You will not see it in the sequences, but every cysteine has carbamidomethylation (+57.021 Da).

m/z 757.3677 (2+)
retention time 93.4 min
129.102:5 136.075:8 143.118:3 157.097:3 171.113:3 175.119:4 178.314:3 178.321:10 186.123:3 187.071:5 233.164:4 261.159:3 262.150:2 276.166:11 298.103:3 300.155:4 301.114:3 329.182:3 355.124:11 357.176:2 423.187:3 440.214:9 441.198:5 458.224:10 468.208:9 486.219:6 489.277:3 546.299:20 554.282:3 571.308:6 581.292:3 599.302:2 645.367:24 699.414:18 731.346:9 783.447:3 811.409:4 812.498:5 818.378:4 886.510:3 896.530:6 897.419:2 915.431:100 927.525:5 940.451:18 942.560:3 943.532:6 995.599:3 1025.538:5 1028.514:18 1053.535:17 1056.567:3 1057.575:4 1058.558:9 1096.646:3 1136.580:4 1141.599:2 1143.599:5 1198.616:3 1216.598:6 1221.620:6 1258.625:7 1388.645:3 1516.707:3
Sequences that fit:
  EGEGLLPSPGWDTR, 0.99
Mods: none
Calculated monoisotopic mass: 1512.7209 Da
Precursor error: -0.0 ppm
Bonds covered: 9 of 13
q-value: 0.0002
Measured neutral mass: 1512.721 Da
Peak identities: 175.12 y1, 276.17 y2, 731.35 y6, 818.38 y7, 915.43 y8, 458.22 y8++, 1028.51 y9, 1141.60 y10, 571.31 y10++, 1198.62 y11, 187.07 b2, 486.22 b5, 599.30 b6, 897.42 y8-H2O, 298.10 b3-H2O, 355.12 b4-H2O, 468.21 b5-H2O, 581.29 b6-H2O, 143.12 GL-CO internal, 171.11 GL internal, 300.16 EGL internal, 357.18 GEGL internal

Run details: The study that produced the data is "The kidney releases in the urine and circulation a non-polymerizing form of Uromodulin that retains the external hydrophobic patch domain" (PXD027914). Sample details: organism: Homo sapiens; method: Orbitrap Fusion Lumos, trypsin digest, EThcD. enzyme=trypsin. MS/MS fragmentation: HCD.